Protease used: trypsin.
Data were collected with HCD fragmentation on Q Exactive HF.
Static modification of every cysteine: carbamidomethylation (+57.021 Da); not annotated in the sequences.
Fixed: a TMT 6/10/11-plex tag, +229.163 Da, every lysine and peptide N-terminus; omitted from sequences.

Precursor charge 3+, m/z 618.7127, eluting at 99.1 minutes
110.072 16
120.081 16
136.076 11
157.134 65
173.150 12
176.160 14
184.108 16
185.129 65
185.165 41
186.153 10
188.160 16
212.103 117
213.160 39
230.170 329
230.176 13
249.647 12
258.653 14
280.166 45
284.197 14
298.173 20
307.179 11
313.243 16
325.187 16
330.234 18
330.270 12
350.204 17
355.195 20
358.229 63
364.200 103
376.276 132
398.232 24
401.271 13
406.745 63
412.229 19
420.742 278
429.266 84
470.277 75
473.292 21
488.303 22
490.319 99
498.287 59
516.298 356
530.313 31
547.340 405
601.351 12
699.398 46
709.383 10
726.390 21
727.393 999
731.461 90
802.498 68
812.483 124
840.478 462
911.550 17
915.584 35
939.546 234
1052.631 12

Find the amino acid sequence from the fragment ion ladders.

The precursor ion at m/z 618.7127 carries charge 3+, so its neutral mass is 1853.116 Da.

In the y series, reading runs from the C-terminus and begins at water plus a proton (19.018):
y1 376.276: +357.258 = K(+229.16)
y2 490.319: +114.043 = N
y3 547.340: +57.021 = G
y5 731.461: +184.121 = a gap that fits A + L/I (order open)
y6 802.498: +71.037 = A
y7 915.584: +113.086 = L/I
Remainder from the last y ion to MH+: 938.54 = an unassigned stretch

With a proton (1.007) as the starting point, the b ladder from the N-terminus reads:
b1 358.229: +357.222 = Q with the terminal +229.16
b2 429.266: +71.037 = A
b3 516.298: +87.032 = S
b5 727.393: +211.095 = a gap that fits N + P (order open)
b6 840.478: +113.085 = L/I
b7 939.546: +99.068 = V
b8 1052.631: +113.085 = L/I

So far the sequence reads QAS(211.095 Da)LVLA(184.121 Da)GNK, with masses in place of the unread parts. L = Leu or Ile.

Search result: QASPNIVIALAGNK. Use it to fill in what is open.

211.095: PN, 211.096 by calculation
184.121: LA, 184.121 by calculation
Peptide mass: 1853.114 Da (calculated).

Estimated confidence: confident
Annotated peaks: 157.134 IA-CO internal; 184.108 PN-CO internal; 185.129 IA internal; 185.165 IV-CO internal; 212.103 PN internal; 213.160 IV internal; 230.170 tag ion; 284.197 VIA internal; 325.187 PNI internal; 330.234 a1; 358.229 b1; 376.276 y1; 401.271 a2; 429.266 b2; 473.292 y2-NH3; 488.303 a3; 490.319 y2; 498.287 b3-H2O; 516.298 b3; 530.313 y3-NH3; 547.340 y3; 601.351 y4-NH3; 699.398 a5; 709.383 b5-H2O; 727.393 b5; 731.461 y5; 802.498 y6; 812.483 a6; 840.478 b6; 911.550 a7; 915.584 y7; 939.546 b7; 1052.631 b8